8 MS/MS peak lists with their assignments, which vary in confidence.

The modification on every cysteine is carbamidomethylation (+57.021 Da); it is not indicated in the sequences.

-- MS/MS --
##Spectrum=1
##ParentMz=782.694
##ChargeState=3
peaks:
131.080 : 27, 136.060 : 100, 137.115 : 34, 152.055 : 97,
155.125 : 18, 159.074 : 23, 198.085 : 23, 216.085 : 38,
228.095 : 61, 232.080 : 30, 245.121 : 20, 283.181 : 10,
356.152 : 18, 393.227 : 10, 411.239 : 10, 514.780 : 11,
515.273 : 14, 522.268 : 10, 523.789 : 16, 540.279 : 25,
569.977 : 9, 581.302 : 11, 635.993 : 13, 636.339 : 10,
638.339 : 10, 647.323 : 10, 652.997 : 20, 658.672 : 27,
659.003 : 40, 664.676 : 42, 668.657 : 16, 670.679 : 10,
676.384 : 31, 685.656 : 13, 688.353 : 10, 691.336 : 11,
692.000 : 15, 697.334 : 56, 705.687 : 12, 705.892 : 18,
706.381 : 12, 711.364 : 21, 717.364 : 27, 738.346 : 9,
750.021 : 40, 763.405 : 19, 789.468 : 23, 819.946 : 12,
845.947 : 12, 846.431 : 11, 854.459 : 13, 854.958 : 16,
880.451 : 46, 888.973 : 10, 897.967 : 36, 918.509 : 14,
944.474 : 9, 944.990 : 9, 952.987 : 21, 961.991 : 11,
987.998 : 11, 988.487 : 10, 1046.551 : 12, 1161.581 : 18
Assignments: 228.10 = b3-H3PO4+, 750.02 = parent-H3PO4+++, 897.97 = y15-H3PO4++, 137.12 = y1-H2O+, 676.38 = y5+, 131.08 = a2+, 540.28 = y4+, 789.47 = y6+, 159.07 = b2+, 763.41 = y12++, 705.89 = y11++, 155.13 = y1+, 1161.58 = y9+, 356.15 = b4-H3PO4+, 523.79 = y8++, 854.96 = y14-H3PO4++ iso1, 918.51 = y7+, 515.27 = y8-NH3++, 854.46 = y14-H3PO4++, 819.95 = y13++, 514.78 = y8-H2O++, 581.30 = y9++, 961.99 = y16-H3PO4++, 283.18 = y2+, 393.23 = y3-H2O+, 411.24 = y3+, 522.27 = y4-H2O+
ID: SAS(ph)QSS(ph)LDK(+8)LDQELK(+8)EQQK(+8)
Match probability: 80%
Other contenders: S(ph)ASQSS(ph)LDK(+8)LDQELK(+8)EQQK(+8), 10%; SAS(ph)QS(ph)SLDK(+8)LDQELK(+8)EQQK(+8), 5%

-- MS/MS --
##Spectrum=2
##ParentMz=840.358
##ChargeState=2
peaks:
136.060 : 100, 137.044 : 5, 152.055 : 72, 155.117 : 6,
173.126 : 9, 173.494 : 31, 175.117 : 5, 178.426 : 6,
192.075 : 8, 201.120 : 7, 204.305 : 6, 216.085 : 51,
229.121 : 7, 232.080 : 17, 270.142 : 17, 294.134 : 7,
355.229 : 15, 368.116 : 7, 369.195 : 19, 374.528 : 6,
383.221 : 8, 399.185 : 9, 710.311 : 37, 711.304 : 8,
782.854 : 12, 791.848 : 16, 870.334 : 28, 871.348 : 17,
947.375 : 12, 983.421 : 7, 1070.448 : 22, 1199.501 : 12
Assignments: 710.31 = y6+, 870.33 = y7+, 1070.45 = y9+, 369.20 = y3+, 270.14 = b3-H3PO4+, 871.35 = y7+ iso1, 1199.50 = y10+, 173.13 = a2+, 711.30 = y6+ iso1, 383.22 = b4-H3PO4+, 368.12 = b3+, 983.42 = y8+, 201.12 = b2+, 175.12 = y1+
ID: SLS(ph)IESLCPEDGHR
Match probability: 90%
Other contenders: S(ph)LSIESLCPEDGHR, 10%
PTMs: phosphorylation on S3

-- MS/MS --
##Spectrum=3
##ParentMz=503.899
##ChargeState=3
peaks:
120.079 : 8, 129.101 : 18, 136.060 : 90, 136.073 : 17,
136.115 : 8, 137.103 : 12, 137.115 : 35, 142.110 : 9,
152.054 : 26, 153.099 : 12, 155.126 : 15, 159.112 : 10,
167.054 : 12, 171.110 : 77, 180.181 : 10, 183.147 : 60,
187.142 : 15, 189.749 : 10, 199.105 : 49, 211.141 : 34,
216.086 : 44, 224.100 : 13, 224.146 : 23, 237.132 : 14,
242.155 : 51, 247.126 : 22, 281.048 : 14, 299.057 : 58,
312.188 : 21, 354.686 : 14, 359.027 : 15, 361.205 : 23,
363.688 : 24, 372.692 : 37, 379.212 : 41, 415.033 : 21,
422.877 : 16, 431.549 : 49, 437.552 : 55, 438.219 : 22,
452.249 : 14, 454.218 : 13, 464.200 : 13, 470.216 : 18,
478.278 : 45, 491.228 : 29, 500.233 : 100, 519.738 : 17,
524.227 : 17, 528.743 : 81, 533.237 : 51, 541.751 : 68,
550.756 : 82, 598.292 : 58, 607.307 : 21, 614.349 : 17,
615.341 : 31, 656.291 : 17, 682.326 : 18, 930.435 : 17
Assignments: 500.23 = y9-H3PO4++, 550.76 = y10-H3PO4++, 171.11 = a2+, 242.16 = y2+, 199.11 = b2+, 478.28 = y4+, 379.21 = y3+, 372.69 = y6++, 137.12 = y1-H2O+, 615.34 = y5+, 363.69 = y6-H2O++, 361.21 = y3-H2O+, 224.15 = y2-H2O+, 607.31 = y11-H3PO4++, 312.19 = b3+, 470.22 = y12+++, 656.29 = y11++, 930.44 = y8+, 155.13 = y1+
ID: TPLTS(ph)ADEHVHSK(+8)
Match probability: 95%
Other contenders: none in contention
PTMs: phosphorylation on S5 and a heavy SILAC label on K13

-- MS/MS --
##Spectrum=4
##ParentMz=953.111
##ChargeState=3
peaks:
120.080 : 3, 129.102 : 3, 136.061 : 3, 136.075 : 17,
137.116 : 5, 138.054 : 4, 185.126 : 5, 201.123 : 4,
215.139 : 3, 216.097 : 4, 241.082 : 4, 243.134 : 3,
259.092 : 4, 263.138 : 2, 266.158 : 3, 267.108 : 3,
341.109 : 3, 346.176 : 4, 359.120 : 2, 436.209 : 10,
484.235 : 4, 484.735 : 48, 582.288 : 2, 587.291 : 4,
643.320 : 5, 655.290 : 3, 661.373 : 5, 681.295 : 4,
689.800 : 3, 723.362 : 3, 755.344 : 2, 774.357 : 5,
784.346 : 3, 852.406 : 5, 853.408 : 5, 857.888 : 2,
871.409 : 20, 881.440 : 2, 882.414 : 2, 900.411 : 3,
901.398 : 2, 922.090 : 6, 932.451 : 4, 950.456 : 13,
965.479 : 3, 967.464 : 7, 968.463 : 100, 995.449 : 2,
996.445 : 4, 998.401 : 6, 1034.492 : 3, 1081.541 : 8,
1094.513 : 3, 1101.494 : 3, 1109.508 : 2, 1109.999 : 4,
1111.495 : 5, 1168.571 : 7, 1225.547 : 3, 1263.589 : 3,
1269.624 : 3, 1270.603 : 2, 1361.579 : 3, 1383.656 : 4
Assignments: 968.46 = y8+, 484.74 = y8++, 871.41 = y7+, 136.08 = Y immonium, 436.21 = y7++, 1081.54 = y9+, 1168.57 = y10+, 185.13 = y1+, 643.32 = y5+, 853.41 = y7-H2O+, 774.36 = y6+, 216.10 = int NT, 1383.66 = y12+, 201.12 = b2+, 681.30 = b12++, 346.18 = b3-H2O+, 1361.58 = b12+, 1269.62 = y11+, 120.08 = F immonium, 1263.59 = b12-H3PO4+, 881.44 = b8+
ID: LSYPPHSVS(ph)PTDINTSLPPMSSFHR(+10)
Match probability: 95%
Other contenders: none in contention
PTMs: phosphorylation on S9 and a heavy SILAC label on R25

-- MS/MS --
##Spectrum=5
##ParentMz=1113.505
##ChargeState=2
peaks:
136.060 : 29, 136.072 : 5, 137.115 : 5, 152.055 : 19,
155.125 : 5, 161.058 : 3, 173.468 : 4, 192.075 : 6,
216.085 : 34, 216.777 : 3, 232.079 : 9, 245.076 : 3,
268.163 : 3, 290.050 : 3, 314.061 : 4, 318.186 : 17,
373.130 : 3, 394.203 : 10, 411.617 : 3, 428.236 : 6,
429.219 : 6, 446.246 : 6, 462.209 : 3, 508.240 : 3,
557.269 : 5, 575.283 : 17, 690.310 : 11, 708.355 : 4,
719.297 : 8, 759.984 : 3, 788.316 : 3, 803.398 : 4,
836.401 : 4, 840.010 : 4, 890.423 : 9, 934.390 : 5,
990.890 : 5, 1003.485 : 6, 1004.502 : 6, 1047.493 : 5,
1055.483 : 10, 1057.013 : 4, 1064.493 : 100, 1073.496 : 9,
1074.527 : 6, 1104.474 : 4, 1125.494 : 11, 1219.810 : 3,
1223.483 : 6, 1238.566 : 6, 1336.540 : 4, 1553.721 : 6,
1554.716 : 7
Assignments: 1064.49 = parent-H3PO4++, 575.28 = y4+, 318.19 = y2+, 690.31 = y5+, 1125.49 = b12-H3PO4+, 394.20 = b4-H3PO4+, 890.42 = y7+, 719.30 = b6+, 1554.72 = b16-H3PO4+ iso1, 1238.57 = b13-H3PO4+, 446.25 = y3+, 428.24 = y3-H2O+, 1223.48 = b12+, 1003.49 = y8+, 429.22 = y3-NH3+, 1004.50 = y8+ iso1, 1553.72 = b16-H3PO4+, 557.27 = y4-H2O+, 155.13 = y1+, 136.07 = Y immonium, 934.39 = b9+, 137.12 = y1-H2O+, 803.40 = y6+, 1336.54 = b13+, 708.36 = b7-H3PO4+, 1104.47 = parent-H2O++, 836.40 = b9-H3PO4+, 373.13 = int DEQ, 788.32 = b7-H2O+, 245.08 = int DE, 508.24 = b5-H3PO4+, 268.16 = b2+
ID: R(+10)TGS(ph)NISGASSDISLDEQYK(+8)
Match probability: 95%
Other contenders: none in contention
PTMs: a heavy SILAC label on R1, phosphorylation on S4 and a heavy SILAC label on K20

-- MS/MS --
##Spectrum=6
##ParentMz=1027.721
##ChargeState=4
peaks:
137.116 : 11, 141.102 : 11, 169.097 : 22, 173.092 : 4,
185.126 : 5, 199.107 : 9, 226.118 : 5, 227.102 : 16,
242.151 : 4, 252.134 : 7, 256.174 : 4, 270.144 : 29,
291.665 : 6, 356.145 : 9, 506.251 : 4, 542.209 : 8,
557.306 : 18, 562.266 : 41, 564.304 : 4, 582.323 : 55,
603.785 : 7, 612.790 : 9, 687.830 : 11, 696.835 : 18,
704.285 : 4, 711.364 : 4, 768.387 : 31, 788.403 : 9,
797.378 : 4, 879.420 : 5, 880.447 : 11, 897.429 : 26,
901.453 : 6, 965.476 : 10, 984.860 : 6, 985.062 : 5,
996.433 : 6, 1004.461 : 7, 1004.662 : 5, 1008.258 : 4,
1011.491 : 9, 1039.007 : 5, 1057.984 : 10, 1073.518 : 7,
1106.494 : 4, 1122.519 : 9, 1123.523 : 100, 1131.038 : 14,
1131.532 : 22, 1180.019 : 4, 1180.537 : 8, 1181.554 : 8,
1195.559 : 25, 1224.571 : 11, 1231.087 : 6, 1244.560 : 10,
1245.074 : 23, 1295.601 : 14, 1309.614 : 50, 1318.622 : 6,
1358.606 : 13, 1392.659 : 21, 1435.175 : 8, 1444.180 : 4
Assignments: 1123.52 = y10+, 582.32 = y5+, 1309.61 = b22-H3PO4++, 562.27 = y10++, 768.39 = y7+, 270.14 = int PAT, 897.43 = y8+, 1195.56 = b20-H3PO4++, 1245.07 = b20++ iso1, 1131.53 = b19-H3PO4++ iso1, 169.10 = int PA, 1392.66 = y13+, 696.84 = y13++, 557.31 = b4+, 227.10 = int PE, 1131.04 = b19-H3PO4++, 1295.60 = y12+, 1358.61 = b22++, 687.83 = y13-H2O++, 1224.57 = y11+, 141.10 = int PA-CO, 880.45 = b7+, 1244.56 = b20++, 965.48 = b16++, 612.79 = y11++, 356.15 = int PEE, 1011.49 = b8+, 199.11 = y3-NH3++, 788.40 = b13++, 1122.52 = b18++, 1180.54 = b19++ iso1, 542.21 = int PEEGE, 252.13 = int PAT-H2O, 603.79 = y11-H2O++, 1073.52 = b18-H3PO4++, 901.45 = b15++, 291.67 = y5++, 226.12 = int QP, 879.42 = y8-H2O+, 185.13 = y1+, 1039.01 = b17++, 1444.18 = b25-H3PO4++, 1180.02 = b19++, 711.36 = y6+, 1106.49 = y10-NH3+, 506.25 = b8++, 173.09 = int AT
ID: R(+10)YVQPPEMIGPMR(+10)PEQFS(ph)DEVEPATPEEGEPATQR(+10)
Match probability: 99%
Other contenders: none in contention
PTMs: a heavy SILAC label on R1, a heavy SILAC label on R13, phosphorylation on S18 and a heavy SILAC label on R35

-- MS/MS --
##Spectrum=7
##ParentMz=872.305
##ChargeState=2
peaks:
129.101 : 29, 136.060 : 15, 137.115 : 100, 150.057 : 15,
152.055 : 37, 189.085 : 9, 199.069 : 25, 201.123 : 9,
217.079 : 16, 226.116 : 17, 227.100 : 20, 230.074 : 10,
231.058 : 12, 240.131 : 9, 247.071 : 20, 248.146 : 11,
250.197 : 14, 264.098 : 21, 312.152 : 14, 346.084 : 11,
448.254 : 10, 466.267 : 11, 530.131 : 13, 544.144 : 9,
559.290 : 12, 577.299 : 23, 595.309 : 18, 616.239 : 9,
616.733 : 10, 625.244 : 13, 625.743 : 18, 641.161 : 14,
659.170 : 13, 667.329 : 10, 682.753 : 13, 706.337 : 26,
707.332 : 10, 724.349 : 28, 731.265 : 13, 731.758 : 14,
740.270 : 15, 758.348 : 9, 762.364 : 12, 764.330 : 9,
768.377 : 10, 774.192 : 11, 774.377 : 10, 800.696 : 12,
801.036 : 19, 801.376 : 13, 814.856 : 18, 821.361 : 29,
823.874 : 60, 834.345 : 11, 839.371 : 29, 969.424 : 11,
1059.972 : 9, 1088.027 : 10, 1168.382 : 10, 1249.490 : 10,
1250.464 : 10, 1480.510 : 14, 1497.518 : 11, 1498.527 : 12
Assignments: 821.36 = b7-H2O+, 839.37 = b7+, 724.35 = b6+, 706.34 = b6-H2O+, 199.07 = b2-H2O+, 577.30 = b5-H2O+, 264.10 = y2+, 247.07 = y2-NH3+, 595.31 = b5+, 217.08 = b2+, 150.06 = y1+, 1480.51 = b12+, 731.76 = b12-H2O++, 312.15 = b3-H2O+, 466.27 = b4+, 346.08 = int DDD, 707.33 = b6-NH3+, 1250.46 = b10+, 616.73 = b10-H2O++, 448.25 = b4-H2O+, 189.09 = a2+
ID: ESLK(+8)EEDES(ph)DDDNM
Match probability: 99%
Other contenders: none in contention
PTMs: a heavy SILAC label on K4 and phosphorylation on S9

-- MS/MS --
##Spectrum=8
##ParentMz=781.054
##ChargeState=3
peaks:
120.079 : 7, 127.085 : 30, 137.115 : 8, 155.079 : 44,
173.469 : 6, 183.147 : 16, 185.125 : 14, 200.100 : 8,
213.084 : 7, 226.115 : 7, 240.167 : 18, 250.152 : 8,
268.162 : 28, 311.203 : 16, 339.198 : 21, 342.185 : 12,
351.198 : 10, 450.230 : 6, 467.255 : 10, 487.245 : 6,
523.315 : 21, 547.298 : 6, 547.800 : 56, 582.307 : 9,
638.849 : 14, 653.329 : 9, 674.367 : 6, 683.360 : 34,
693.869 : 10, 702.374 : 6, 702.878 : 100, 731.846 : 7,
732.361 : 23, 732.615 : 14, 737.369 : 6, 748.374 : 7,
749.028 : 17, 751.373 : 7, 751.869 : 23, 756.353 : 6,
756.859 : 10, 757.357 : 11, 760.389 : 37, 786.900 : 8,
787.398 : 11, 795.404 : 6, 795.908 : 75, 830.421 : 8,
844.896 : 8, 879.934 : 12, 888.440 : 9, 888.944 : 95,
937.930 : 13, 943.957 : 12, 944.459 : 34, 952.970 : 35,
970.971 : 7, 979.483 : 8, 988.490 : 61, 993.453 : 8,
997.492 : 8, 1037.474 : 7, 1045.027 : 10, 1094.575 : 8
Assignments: 702.88 = y13-H3PO4++, 888.94 = y16-H3PO4++, 795.91 = y15-H3PO4++, 988.49 = y18-H3PO4++, 547.80 = y9++, 155.08 = b2+, 760.39 = y14-H3PO4++, 952.97 = y17-H3PO4++, 127.09 = a2+, 268.16 = b3+, 751.87 = y13++, 339.20 = b4+, 523.32 = y4+, 240.17 = a3+, 311.20 = a4+, 185.13 = y1+, 638.85 = y11-H3PO4++, 937.93 = y16++, 467.26 = b5+, 1045.03 = y19-H3PO4++, 582.31 = y10-H3PO4++, 653.33 = b6+, 993.45 = y17-NH3++, 250.15 = b3-H2O+, 200.10 = int AQ, 844.90 = y15++, 226.12 = int PQ, 1037.47 = y18++, 450.23 = b5-NH3+, 674.37 = y12-H3PO4++
ID: GPIAQWADGAIS(ph)PNGHR(+10)PQLR(+10)
Match probability: 99%
Other contenders: none in contention
PTMs: phosphorylation on S12, a heavy SILAC label on R17 and a heavy SILAC label on R21

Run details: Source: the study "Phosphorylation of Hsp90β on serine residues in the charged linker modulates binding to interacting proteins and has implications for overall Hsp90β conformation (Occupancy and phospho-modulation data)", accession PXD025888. The sample is from Homo sapiens. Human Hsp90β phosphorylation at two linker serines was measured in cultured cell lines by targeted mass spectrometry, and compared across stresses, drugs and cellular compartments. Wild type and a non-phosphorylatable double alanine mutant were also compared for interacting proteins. Tandem mass spectra were obtained on Orbitrap Fusion.